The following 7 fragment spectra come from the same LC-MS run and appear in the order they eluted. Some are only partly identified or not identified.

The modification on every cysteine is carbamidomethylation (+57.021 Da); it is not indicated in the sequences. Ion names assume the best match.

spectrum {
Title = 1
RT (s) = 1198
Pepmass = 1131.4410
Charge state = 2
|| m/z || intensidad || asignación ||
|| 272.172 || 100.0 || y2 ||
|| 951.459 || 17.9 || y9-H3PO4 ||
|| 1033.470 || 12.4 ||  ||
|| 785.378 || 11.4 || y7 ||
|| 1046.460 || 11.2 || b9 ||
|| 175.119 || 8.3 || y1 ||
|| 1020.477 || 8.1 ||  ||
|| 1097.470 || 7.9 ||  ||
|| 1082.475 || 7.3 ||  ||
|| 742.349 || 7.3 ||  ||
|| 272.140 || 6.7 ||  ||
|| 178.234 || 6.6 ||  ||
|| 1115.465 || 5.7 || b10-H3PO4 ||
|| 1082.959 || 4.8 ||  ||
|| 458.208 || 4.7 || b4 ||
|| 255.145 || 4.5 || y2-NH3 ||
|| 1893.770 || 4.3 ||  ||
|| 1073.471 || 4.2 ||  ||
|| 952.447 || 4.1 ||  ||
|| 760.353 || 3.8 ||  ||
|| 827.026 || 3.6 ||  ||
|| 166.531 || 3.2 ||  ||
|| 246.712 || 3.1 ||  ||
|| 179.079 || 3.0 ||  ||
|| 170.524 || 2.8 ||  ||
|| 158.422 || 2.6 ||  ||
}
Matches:
1. MPTQSDEEKS(+79.97)PS(+79.97)PTAEDPR	0.80
2. MPTQS(+79.97)DEEKSPS(+79.97)PTAEDPR	0.10
The site of the modification is ambiguous.
Taxon: Mus musculus

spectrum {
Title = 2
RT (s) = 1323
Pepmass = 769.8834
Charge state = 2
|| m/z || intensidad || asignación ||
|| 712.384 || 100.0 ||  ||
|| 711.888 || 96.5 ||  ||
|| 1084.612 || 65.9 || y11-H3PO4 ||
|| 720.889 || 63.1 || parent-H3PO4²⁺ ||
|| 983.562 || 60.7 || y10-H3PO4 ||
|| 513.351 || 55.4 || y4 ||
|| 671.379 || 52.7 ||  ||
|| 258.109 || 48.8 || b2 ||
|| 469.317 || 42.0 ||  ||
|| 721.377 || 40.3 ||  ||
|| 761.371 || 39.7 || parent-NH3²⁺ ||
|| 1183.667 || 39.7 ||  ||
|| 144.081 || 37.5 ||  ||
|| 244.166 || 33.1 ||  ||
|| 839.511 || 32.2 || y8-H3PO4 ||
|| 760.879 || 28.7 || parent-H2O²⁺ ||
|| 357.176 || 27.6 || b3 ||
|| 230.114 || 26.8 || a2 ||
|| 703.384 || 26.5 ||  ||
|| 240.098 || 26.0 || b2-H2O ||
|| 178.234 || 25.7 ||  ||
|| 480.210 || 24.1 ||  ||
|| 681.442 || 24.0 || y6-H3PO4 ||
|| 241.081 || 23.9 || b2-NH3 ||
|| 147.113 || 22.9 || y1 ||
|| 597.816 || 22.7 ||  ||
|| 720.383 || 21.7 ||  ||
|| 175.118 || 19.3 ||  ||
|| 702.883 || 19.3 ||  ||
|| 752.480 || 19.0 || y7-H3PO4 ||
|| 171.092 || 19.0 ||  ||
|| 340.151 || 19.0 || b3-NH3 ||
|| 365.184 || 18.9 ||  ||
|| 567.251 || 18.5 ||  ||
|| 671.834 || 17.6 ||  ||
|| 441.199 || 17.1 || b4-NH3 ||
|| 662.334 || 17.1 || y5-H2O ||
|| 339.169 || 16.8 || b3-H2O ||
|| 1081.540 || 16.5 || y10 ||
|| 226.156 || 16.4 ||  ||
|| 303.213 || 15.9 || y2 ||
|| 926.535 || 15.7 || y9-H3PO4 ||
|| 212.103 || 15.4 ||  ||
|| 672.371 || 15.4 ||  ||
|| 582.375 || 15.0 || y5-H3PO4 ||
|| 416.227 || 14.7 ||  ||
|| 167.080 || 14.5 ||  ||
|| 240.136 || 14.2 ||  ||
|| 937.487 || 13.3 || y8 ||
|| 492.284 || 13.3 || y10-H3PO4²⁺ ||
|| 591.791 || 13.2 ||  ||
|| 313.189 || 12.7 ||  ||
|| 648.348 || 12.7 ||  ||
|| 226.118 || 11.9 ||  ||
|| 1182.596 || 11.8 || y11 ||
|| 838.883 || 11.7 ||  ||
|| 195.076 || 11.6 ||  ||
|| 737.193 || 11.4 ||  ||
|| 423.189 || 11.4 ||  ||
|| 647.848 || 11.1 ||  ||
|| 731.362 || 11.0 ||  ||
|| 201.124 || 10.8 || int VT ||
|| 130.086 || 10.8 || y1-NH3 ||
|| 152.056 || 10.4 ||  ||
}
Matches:
1. QEVTGSSAVS(+79.97)PIRK	0.99
Taxon: Mus musculus

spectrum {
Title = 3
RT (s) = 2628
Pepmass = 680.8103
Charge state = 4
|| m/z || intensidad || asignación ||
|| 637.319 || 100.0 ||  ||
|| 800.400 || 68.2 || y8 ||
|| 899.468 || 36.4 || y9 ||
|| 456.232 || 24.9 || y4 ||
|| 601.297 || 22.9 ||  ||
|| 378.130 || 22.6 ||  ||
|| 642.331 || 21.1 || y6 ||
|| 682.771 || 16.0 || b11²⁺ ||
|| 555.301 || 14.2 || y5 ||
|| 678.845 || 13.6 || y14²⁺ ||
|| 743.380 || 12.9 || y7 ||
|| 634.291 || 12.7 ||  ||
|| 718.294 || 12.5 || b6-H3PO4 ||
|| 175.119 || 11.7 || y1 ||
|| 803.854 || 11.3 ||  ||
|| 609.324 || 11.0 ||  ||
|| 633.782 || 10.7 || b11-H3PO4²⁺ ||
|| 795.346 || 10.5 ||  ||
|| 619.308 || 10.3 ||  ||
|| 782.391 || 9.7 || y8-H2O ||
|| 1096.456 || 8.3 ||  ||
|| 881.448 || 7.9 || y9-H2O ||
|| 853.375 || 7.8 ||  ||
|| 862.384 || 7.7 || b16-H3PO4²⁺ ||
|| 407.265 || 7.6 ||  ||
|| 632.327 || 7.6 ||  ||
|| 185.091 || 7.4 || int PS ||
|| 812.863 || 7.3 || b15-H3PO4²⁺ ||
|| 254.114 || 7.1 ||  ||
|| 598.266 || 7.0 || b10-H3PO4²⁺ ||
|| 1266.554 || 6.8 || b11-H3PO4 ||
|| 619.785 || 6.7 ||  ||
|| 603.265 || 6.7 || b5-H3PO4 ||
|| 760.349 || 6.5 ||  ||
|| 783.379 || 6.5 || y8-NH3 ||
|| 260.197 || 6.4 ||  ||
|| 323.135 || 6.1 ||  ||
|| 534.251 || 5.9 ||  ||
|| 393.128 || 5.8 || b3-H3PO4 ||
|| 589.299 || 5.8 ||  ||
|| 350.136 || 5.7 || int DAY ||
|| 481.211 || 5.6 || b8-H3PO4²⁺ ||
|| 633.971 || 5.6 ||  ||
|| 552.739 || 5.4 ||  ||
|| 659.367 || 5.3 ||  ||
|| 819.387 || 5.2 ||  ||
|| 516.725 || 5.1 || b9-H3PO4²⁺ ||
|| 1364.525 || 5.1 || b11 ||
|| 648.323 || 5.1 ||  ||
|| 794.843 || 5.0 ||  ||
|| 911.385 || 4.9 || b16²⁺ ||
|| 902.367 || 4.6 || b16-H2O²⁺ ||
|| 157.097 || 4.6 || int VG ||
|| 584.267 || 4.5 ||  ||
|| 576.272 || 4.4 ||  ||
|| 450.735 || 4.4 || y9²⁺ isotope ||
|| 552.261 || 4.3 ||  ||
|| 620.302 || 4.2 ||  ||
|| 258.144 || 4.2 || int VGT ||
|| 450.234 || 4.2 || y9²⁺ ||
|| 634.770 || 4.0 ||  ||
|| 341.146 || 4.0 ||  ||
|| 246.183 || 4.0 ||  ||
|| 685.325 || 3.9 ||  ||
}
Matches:
1. S(+79.97)RS(+79.97)PLDKDAYAPSSSVVGTSVGSHR	0.99
Taxon: Mus musculus

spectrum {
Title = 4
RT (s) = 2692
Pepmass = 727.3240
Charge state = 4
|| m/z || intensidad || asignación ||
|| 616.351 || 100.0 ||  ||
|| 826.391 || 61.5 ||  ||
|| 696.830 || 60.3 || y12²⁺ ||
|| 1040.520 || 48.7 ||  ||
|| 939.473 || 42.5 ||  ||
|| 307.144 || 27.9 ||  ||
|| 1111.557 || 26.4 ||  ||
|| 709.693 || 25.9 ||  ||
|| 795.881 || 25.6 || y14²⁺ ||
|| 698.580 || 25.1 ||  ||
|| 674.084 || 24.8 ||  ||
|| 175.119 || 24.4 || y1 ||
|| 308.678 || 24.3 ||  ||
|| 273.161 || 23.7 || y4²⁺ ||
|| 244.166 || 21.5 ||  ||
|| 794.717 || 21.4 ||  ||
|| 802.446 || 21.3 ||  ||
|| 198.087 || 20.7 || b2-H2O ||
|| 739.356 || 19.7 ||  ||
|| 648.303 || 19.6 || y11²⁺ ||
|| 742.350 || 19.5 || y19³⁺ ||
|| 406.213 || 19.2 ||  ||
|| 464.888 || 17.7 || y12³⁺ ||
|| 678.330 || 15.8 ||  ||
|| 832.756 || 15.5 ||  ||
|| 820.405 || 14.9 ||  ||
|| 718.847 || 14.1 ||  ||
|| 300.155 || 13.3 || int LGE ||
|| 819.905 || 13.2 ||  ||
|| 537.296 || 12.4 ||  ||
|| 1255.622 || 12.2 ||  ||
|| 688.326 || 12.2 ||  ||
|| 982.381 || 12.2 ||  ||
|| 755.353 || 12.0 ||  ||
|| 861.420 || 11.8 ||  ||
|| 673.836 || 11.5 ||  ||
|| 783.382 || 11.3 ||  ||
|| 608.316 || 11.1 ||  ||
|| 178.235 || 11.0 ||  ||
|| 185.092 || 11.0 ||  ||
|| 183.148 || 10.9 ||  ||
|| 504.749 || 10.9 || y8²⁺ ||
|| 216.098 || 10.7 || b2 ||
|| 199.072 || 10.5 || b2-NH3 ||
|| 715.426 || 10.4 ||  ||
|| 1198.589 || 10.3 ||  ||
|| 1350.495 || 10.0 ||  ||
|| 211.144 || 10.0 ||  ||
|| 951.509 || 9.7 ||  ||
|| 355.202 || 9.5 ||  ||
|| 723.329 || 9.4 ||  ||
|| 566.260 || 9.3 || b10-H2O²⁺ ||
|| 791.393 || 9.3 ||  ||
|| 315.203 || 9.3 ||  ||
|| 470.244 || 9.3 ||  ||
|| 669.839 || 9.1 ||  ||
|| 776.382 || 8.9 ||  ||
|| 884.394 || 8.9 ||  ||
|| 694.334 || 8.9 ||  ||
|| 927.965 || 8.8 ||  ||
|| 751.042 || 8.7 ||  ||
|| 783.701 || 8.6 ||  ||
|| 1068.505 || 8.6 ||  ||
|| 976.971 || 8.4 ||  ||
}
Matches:
1. QSLGES(+79.97)PRTLS(+79.97)PTPSAEGYQDVRDR	0.60
2. QSLGES(+79.97)PRT(+79.97)LSPTPSAEGYQDVRDR	0.20
3. QSLGESPRT(+79.97)LS(+79.97)PTPSAEGYQDVRDR	0.05
4. none of these	0.15
The site of the modification is ambiguous.
Taxon: Mus musculus

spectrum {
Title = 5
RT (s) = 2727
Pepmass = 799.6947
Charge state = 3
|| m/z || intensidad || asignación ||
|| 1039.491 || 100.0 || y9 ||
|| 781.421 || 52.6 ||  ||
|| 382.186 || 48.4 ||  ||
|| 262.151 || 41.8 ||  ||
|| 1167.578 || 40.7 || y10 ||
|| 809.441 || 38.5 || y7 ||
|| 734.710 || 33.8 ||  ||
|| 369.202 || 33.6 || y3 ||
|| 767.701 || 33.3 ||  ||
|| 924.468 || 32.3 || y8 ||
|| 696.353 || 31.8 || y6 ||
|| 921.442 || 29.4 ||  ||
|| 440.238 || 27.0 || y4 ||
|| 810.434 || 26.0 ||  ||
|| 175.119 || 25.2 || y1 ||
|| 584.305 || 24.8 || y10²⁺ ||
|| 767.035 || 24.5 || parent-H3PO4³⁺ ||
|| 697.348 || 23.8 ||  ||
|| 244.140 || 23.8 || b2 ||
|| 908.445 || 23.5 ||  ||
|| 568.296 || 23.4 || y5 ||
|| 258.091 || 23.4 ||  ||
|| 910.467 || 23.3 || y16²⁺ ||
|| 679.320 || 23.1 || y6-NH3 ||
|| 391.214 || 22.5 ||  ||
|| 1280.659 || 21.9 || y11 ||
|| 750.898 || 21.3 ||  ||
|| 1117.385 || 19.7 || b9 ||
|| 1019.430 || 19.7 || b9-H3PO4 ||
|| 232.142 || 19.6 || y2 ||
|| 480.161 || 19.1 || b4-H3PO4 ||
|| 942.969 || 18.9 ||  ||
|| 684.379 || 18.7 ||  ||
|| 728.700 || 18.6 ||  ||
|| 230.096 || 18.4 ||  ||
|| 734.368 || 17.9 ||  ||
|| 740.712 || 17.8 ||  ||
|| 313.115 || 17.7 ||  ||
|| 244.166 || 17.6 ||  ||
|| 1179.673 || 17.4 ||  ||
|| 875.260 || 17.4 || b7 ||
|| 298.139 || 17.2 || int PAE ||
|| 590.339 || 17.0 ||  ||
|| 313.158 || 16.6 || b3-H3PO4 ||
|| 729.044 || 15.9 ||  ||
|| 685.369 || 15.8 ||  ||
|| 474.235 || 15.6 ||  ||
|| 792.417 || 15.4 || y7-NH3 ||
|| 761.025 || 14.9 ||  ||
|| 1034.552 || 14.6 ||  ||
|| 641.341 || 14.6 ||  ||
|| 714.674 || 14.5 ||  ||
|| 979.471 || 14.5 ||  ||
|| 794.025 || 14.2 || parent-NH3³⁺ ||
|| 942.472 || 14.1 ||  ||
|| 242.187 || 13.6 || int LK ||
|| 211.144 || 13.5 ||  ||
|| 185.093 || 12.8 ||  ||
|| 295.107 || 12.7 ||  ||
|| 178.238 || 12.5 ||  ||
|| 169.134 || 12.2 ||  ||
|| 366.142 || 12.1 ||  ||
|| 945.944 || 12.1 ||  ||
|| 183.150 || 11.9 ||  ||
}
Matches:
1. RSS(+79.97)S(+79.97)PAELELKDDLQQAHGR	0.70
2. RS(+79.97)SS(+79.97)PAELELKDDLQQAHGR	0.25
The site of the modification is ambiguous.
Taxon: Mus musculus

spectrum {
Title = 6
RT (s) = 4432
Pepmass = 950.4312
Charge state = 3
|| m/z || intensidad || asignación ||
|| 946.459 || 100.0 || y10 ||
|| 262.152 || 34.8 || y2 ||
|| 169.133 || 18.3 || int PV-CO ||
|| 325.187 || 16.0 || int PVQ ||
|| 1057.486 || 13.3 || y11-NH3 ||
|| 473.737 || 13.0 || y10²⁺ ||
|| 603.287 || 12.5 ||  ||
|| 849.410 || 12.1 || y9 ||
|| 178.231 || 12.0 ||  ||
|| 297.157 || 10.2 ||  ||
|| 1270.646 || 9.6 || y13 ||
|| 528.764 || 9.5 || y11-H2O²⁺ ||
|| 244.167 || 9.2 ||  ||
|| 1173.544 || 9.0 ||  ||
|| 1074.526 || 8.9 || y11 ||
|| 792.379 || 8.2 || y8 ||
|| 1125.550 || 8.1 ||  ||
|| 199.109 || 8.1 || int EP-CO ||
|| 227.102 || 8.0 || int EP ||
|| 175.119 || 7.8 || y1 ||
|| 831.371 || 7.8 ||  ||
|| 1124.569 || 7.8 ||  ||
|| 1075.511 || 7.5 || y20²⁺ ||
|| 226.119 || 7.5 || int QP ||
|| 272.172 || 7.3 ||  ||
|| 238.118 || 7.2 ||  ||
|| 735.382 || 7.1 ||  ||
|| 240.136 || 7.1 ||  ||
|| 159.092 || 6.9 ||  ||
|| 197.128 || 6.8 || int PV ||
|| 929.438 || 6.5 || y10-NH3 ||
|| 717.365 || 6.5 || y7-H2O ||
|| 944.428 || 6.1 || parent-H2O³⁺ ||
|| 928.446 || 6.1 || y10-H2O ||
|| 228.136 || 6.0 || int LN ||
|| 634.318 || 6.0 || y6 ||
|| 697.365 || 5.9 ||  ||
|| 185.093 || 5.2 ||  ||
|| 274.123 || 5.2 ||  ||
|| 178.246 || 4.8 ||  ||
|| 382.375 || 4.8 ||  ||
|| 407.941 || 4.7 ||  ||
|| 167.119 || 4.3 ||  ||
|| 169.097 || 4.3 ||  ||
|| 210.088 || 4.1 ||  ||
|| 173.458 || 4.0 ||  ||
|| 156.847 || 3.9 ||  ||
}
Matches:
1. AS(+79.97)SLNFLNKS(+79.97)VEEPVQPGGTGLSDSR	0.45
2. ASS(+79.97)LNFLNKS(+79.97)VEEPVQPGGTGLSDSR	0.40
3. none of these	0.15
The site of the modification is ambiguous.
Taxon: Mus musculus

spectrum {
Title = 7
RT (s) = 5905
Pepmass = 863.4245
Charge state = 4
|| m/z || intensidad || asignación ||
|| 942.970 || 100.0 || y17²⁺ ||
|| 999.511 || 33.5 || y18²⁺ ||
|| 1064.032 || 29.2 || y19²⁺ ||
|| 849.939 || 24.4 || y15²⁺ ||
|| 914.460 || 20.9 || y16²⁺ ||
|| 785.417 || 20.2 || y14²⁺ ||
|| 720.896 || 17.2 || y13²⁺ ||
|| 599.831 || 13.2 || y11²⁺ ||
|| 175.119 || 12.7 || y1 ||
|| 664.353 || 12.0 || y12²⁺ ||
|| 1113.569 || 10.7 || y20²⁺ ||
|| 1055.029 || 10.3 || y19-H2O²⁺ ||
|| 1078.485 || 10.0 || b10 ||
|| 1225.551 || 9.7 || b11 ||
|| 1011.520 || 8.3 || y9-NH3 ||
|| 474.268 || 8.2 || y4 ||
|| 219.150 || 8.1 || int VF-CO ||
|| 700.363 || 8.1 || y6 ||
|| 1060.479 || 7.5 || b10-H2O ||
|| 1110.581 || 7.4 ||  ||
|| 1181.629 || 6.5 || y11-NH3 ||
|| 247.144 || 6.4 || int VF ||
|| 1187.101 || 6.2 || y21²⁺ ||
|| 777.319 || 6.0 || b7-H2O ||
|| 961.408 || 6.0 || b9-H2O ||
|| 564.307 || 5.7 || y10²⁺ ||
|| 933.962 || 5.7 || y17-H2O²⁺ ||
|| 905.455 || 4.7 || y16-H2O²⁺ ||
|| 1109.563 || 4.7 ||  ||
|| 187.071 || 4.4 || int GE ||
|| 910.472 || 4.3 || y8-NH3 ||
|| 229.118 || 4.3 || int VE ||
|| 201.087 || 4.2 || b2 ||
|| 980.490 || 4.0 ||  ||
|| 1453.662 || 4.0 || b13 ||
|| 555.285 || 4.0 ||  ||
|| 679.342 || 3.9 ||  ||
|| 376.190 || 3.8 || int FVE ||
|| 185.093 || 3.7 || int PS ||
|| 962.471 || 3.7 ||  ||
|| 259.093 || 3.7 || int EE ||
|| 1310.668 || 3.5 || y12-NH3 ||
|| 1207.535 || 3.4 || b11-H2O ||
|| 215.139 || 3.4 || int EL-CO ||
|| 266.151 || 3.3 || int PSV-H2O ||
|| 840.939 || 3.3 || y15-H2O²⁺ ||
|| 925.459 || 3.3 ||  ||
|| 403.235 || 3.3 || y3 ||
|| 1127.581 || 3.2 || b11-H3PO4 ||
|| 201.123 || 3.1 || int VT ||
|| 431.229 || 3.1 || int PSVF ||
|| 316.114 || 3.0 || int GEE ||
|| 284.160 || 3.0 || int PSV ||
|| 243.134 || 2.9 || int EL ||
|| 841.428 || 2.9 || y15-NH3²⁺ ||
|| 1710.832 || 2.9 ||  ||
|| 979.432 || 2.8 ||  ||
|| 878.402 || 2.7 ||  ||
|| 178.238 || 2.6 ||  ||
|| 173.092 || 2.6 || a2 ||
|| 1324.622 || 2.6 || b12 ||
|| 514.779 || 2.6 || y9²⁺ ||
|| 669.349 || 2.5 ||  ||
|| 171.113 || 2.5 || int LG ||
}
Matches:
1. AEKTS(+79.97)PTPSVFVELGEEELEAVTARPEAVER	0.75
2. AEKT(+79.97)SPTPSVFVELGEEELEAVTARPEAVER	0.15
3. AEKTSPT(+79.97)PSVFVELGEEELEAVTARPEAVER	0.10
The site of the modification is ambiguous.
Taxon: Mus musculus

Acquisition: The specimen is from Mus musculus. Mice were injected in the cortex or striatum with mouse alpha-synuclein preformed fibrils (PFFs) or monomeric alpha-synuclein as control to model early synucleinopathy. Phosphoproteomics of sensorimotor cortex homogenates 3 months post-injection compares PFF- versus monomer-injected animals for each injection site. Sample details: strain: C57; material: sensorimotor cortex homogenate; treatment: monomeric alpha-synuclein (control); time: 3 months post-injection; extract: phosphopeptide enrichment (PolyMAC). Proteolysis: trypsin. Setup: Orbitrap Fusion Lumos, HCD.